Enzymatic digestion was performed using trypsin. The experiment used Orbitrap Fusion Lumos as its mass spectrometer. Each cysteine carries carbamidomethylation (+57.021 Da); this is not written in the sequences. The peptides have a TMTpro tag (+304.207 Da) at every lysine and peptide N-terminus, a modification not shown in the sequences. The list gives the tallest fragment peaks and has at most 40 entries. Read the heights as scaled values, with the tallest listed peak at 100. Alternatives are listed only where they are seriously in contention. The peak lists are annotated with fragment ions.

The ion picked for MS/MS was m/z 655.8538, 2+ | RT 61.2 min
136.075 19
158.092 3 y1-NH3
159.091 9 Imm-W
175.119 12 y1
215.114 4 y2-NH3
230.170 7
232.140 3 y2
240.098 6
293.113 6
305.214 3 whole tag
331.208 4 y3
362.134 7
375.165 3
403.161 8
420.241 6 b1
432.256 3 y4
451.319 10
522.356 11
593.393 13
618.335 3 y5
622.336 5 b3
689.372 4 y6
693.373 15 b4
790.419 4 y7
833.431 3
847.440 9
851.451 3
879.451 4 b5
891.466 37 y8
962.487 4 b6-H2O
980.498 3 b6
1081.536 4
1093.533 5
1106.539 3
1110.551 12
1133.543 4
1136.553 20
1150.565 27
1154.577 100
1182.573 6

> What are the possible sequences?
DTTAWTVGR, probability 99%

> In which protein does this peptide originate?
Importin subunit beta-1 (Kpnb1, P70168), residues 426 to 434.

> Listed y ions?
y1, y2, y3, y4, y5, y6, y7 and y8.

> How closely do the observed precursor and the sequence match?
The expected m/z is 655.8548, making the error -1.6 ppm.